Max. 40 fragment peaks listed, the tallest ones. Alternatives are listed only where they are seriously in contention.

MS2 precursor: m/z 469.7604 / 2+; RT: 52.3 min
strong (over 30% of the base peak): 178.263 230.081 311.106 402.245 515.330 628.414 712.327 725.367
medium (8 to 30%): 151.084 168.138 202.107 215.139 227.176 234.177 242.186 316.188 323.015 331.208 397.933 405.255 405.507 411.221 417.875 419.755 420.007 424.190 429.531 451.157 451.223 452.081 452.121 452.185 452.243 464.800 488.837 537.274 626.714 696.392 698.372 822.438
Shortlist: {"YM[+15.9949]LLAGRV": "99%"}
Modifications: oxidation on M2 | Formula: C42H71N11O11S | Share of listed intensity explained: 33% | Backbone bonds with an ion: 5 of 7 | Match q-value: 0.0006 | From protein: Midasin (MDN1, Q9NU22) | Organism: Homo sapiens | Observed mass: 937.506 Da | Stretches of unproven order: Y1-M2, G6-R7
Ion assignments:
311.106,b2
331.208,y3
402.245,y4
411.221,b7^2
424.190,b3
515.330,y5
537.274,b4
628.414,y6

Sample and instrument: The sample was taken from Homo sapiens. Conditions of this sample: material: brain tumor tissue; clinical group: medulloblastoma; extract: HLA class I immunoprecipitation (W6/32). No digest: the peptides were measured without adding a protease. The spectra come from Orbitrap Fusion Lumos, and fragmentation was by CID.